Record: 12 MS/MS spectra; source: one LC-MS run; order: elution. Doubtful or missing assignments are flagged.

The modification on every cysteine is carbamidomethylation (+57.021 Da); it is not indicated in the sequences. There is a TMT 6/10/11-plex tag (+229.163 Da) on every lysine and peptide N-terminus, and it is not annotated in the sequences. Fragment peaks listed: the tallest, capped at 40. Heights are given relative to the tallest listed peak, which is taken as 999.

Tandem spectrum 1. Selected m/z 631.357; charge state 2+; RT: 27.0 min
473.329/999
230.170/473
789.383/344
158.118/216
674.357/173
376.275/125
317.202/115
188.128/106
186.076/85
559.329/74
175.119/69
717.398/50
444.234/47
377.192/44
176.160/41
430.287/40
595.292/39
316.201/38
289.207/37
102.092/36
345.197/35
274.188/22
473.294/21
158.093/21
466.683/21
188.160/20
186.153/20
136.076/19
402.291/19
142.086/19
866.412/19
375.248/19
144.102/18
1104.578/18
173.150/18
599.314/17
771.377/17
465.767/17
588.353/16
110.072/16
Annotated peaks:
  376.275 y1 +K
  473.329 y2 +P
  588.353 y3 +D
  317.202 b1 +S
  430.287 b2 +L
  559.329 b3 +E
  674.357 b4 +D
  789.383 b5 +D
  771.377 b5-H2O
  289.207 a1
  402.291 a2
  230.170 cleaved tag
Peptide candidates:
#1 SLEDDPK (near certain, 99%)
Intensity explained: 69% | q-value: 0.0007 | Precursor neutral mass: 1260.699 Da

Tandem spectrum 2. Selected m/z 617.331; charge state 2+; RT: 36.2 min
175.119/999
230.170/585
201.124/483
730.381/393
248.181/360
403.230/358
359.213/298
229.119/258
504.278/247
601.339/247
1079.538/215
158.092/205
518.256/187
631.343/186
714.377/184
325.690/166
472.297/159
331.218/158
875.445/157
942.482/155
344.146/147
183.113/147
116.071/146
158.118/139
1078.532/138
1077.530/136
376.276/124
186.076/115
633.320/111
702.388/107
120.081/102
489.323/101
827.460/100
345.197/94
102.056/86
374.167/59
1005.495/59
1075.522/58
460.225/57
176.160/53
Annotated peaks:
  175.119 y1 +R
  504.278 y4 +ISE
  633.320 y5 +E
  875.445 y7 +LE
  359.213 b1 +E
  472.297 b2 +L
  601.339 b3 +E
  730.381 b4 +E
  158.092 y1-NH3
  374.167 y3-NH3
  331.218 a1
  702.388 a4
  102.056 imm. E
  230.170 cleaved tag
Peptide candidates:
#1 ELEEISER (toss-up, 50%)
#2 ELEELSER (toss-up, 50%)
Precursor neutral mass: 1232.647 Da

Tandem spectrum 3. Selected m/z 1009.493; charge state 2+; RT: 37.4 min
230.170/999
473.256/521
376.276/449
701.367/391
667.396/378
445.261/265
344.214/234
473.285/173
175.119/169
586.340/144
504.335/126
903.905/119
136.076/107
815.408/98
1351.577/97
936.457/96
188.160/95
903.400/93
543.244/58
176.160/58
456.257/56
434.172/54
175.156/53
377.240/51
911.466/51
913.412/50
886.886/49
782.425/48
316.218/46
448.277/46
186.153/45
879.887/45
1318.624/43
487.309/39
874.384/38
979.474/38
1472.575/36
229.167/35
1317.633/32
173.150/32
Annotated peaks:
  376.276 y1 +K
  504.335 y2 +Q
  667.396 y3 +Y
  782.425 y4 +D
  911.466 y5 +E
  344.214 b1 +N
  473.256 b2 +E
  586.340 b3 +I
  701.367 b4 +D
  815.408 b5 +N
  1351.577 b9
  487.309 y2-NH3
  316.218 a1
  445.261 a2
  136.076 imm. Y
  230.170 cleaved tag
Peptide candidates:
#1 NEIDNYEEDYQK (near certain, 99%)
Intensity explained: 72% | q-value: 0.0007 | Precursor neutral mass: 2016.971 Da

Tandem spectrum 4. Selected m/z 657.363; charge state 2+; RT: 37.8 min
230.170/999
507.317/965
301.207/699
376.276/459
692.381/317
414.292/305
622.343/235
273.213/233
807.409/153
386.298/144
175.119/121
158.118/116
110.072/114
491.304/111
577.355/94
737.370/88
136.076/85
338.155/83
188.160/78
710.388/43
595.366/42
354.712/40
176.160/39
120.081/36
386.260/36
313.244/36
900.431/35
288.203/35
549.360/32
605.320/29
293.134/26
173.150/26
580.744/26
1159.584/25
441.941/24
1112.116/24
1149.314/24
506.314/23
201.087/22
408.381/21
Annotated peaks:
  376.276 y1 +K
  507.317 y2 +M
  622.343 y3 +D
  737.370 y4 +D
  577.355 b3 +LFS
  692.381 b4 +D
  807.409 b5 +D
  605.320 y3-NH3
  549.360 a3
  120.081 imm. F
  230.170 cleaved tag
Peptide candidates:
#1 LFSDDMK (very likely, 95%)
Intensity explained: 56% | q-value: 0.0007 | Precursor neutral mass: 1312.711 Da

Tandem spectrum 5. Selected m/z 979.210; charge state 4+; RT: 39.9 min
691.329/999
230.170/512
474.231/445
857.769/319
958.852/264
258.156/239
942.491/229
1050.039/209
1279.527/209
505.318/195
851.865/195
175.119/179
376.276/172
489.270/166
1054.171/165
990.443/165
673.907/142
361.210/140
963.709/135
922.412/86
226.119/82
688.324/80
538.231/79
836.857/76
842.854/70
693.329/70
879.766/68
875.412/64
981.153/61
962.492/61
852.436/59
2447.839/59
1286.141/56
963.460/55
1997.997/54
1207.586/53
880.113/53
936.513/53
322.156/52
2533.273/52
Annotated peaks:
  175.119 y1 +R
  322.156 y2 +M(ox)
  538.231 y4 +SE
  361.210 b1 +M
  489.270 b3 +GA
  691.329 b5 +SD
  875.412 b7 +PS
  990.443 b8 +D
  1279.527 b11 +SSD
  258.156 y2-CH4SO
  474.231 y4-CH4SO
  688.324 y6-CH4SO
  230.170 cleaved tag
Peptide candidates:
#1 MGASDPSDSSDPQVAKEREEEPVFDVDSEM(ox)R (very likely, 90%)
Intensity explained: 52% | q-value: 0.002 | Precursor neutral mass: 3912.811 Da

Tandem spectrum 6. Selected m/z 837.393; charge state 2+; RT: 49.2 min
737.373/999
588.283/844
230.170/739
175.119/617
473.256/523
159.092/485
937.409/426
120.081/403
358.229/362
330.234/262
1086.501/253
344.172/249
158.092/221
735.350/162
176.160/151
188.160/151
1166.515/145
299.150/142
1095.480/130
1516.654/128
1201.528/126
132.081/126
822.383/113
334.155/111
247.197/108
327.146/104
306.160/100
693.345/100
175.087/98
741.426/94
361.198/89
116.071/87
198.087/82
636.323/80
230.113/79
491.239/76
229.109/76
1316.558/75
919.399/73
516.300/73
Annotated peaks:
  175.119 y1 +R
  361.198 y2 +W
  636.323 y5 +GAF
  737.373 y6 +T
  1086.501 y9 +FSD
  1201.528 y10 +D
  1316.558 y11 +D
  358.229 b1 +Q
  473.256 b2 +D
  588.283 b3 +D
  735.350 b4 +F
  822.383 b5 +S
  937.409 b6 +D
  1095.480 b8 +TG
  1166.515 b9 +A
  158.092 y1-NH3
  344.172 y2-NH3
  491.239 y3-NH3
  919.399 b6-H2O
  330.234 a1
  230.113 internal-TGA
  306.160 internal-FW-CO
  334.155 internal-FW
  120.081 imm. F
  159.092 imm. W
  230.170 cleaved tag
Peptide candidates:
#1 QDDFSDTGAFWR (near certain, 99%)
Intensity explained: 84% | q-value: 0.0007 | Precursor neutral mass: 1672.771 Da

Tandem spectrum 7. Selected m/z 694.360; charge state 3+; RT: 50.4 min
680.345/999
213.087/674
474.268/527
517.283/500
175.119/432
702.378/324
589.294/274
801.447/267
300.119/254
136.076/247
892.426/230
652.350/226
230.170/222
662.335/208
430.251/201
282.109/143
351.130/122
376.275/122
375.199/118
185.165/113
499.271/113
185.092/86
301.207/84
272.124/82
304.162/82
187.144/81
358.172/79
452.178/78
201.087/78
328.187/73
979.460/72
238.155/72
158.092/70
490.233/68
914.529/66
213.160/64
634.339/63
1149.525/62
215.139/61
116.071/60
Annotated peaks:
  175.119 y1 +R
  304.162 y2 +E
  375.199 y3 +A
  474.268 y4 +V
  589.294 y5 +D
  702.378 y6 +I
  801.447 y7 +V
  914.529 y8 +L
  301.207 b1 +A
  430.251 b2 +E
  517.283 b3 +S
  680.345 b4 +Y
  892.426 b6 +PD
  979.460 b7 +S
  158.092 y1-NH3
  358.172 y3-NH3
  499.271 b3-H2O
  662.335 b4-H2O
  1149.525 b9-H2O
  652.350 a4
  185.092 internal-PD-CO
  185.165 internal-LV-CO
  187.144 internal-TL-CO
  201.087 internal-AE
  213.087 internal-PD
  213.160 internal-LV
  215.139 internal-TL
  282.109 internal-PDS-H2O
  300.119 internal-PDS
  328.187 internal-VID
  136.076 imm. Y
  230.170 cleaved tag
Peptide candidates:
#1 AESYPDSSTLVIDVAER (near certain, 99%)
Intensity explained: 91% | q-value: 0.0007 | Precursor neutral mass: 2080.058 Da

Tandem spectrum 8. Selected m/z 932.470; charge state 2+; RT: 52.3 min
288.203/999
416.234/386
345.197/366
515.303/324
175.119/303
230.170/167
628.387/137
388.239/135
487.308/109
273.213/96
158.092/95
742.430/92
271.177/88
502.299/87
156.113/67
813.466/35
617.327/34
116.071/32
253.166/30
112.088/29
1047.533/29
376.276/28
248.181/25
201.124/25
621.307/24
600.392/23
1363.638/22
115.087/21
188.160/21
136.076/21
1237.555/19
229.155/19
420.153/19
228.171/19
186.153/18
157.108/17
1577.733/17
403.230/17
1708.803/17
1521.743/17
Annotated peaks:
  175.119 y1 +R
  288.203 y2 +I
  1047.533 y9
  388.239 b2 +SA
  157.108 y1-H2O
  158.092 y1-NH3
  271.177 y2-NH3
  112.088 imm. R-NH3
  136.076 imm. Y
  230.170 cleaved tag
Peptide candidates:
#1 SAEHYTETALDEIR (likely, 65%)
#2 SAEHYTETALEDIR (long shot, 25%)
Precursor neutral mass: 1862.925 Da

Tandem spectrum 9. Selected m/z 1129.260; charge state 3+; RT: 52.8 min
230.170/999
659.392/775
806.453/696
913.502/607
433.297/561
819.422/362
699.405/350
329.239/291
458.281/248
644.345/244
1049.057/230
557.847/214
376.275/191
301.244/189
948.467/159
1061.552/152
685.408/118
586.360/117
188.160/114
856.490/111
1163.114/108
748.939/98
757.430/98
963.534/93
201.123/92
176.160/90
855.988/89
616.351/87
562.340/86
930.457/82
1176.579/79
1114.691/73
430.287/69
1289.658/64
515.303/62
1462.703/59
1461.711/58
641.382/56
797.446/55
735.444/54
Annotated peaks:
  376.275 y1 +K
  433.297 y2 +G
  562.340 y3 +E
  659.392 y4 +P
  819.422 y5 +C
  948.467 y6 +E
  1061.552 y7 +I
  1176.579 y8 +D
  1289.658 y9 +I
  1461.711 y11 +GD
  329.239 b1 +V
  458.281 b2 +E
  515.303 b3 +G
  644.345 b4 +E
  757.430 b5 +L
  1114.691 b6 +K
  557.847 b6²⁺
  586.360 b7²⁺ +G
  699.405 b9²⁺ +PE
  748.939 b10²⁺ +V
  806.453 b11²⁺ +D
  855.988 b12²⁺ +V
  913.502 b13²⁺ +D
  1049.057 b16²⁺ +VGD
  1163.114 b18²⁺ +ID
  641.382 y4-H2O
  930.457 y6-H2O
  797.446 b11-H2O²⁺
  301.244 a1
  430.287 a2
  616.351 a4
  230.170 cleaved tag
  856.490 b12²⁺ isotope
  1462.703 y11 isotope
Peptide candidates:
#1 VEGELKGPEVDVDVGDIDIECPEGK (near certain, 99%)
Intensity explained: 93% | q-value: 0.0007 | Precursor neutral mass: 3384.758 Da

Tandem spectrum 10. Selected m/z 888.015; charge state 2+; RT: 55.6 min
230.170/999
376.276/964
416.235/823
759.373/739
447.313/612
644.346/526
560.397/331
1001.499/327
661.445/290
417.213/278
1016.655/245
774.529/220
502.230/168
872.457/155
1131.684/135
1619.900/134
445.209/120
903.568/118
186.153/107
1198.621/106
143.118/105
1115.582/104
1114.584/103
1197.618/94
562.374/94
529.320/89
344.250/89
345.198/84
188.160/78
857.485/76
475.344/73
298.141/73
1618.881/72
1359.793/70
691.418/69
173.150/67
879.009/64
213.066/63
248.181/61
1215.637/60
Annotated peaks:
  376.276 y1 +K
  1131.684 y8
  1359.793 y10 +ID
  416.235 b2 +AD
  529.320 b3 +I
  644.346 b4 +D
  879.009 precursor-H2O²⁺
  230.170 cleaved tag
Peptide candidates:
#1 ADIDLLTEEIGK (very likely, 90%)
Intensity explained: 41% | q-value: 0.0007 | Precursor neutral mass: 1774.015 Da

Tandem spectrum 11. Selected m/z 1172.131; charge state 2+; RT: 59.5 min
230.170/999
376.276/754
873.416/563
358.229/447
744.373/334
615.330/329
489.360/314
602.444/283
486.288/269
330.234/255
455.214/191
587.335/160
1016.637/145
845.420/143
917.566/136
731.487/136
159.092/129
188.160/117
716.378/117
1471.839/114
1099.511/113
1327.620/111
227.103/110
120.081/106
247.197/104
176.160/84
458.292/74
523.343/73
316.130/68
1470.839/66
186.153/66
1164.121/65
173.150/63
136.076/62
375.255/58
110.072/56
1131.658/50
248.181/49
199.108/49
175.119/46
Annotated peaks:
  376.276 y1 +K
  489.360 y2 +L
  602.444 y3 +L
  731.487 y4 +E
  917.566 y5 +W
  1016.637 y6 +V
  1131.658 y7 +D
  1470.839 y10 +PEI
  358.229 b1 +Q
  486.288 b2 +Q
  615.330 b3 +E
  744.373 b4 +E
  873.416 b5 +E
  1099.511 b7 +PE
  1327.620 b9 +ID
  330.234 a1
  458.292 a2
  587.335 a3
  716.378 a4
  845.420 a5
  199.108 internal-EP-CO
  227.103 internal-EP
  316.130 internal-WE
  455.214 internal-PEID
  159.092 imm. W
  230.170 cleaved tag
  1471.839 y10 isotope
Peptide candidates:
#1 QQEEEPEIDVWELLK (near certain, 99%)
Intensity explained: 87% | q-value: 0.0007 | Precursor neutral mass: 2342.247 Da

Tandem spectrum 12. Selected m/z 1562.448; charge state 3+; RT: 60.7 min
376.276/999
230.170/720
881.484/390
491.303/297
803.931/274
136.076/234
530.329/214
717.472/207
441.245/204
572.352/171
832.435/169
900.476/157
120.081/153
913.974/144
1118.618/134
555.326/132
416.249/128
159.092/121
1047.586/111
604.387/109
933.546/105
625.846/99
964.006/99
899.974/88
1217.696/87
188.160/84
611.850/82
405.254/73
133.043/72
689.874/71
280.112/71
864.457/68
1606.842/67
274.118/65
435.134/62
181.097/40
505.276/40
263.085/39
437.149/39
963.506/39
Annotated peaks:
  376.276 y1 +K
  491.303 y2 +D
  604.387 y3 +I
  717.472 y4 +L
  933.546 y6 +TD
  1047.586 y7 +N
  1118.618 y8 +A
  1217.696 y9 +V
  416.249 b1 +W
  572.352 b2 +R
  881.484 b5 +PPD
  441.245 b5²⁺
  505.276 b6²⁺ +Q
  625.846 b9²⁺ +IGA
  689.874 b11²⁺ +AG
  1606.842 b13 +LD
  803.931 b13²⁺
  832.435 b14²⁺ +G
  913.974 b15²⁺ +Y
  963.506 b16²⁺ +V
  555.326 b2-NH3
  864.457 b5-NH3
  437.149 internal-CFE
  120.081 imm. F
  133.043 imm. C(cam)
  136.076 imm. Y
  159.092 imm. W
  230.170 cleaved tag
Peptide candidates:
#1 WRPPDQIGAAGLDGYVLEYCFEGTEDWIVANTDLIDK (near certain, 99%)
Intensity explained: 83% | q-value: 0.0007 | Precursor neutral mass: 4684.322 Da

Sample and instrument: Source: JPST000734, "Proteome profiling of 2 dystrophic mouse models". Sampled organism(s): Mus musculus. Conditions of this sample: strain: C57BL/6 background; material: tibialis anterior muscle; health: mixed: healthy and Duchenne muscular dystrophy models; time: 80 weeks of age; multiplexed genotypes: wild type, mdx, mdx52 (3 mice each); fraction: IEF fraction 07. Digestion enzyme: trypsin. Recorded with HCD fragmentation (instrument: Q Exactive).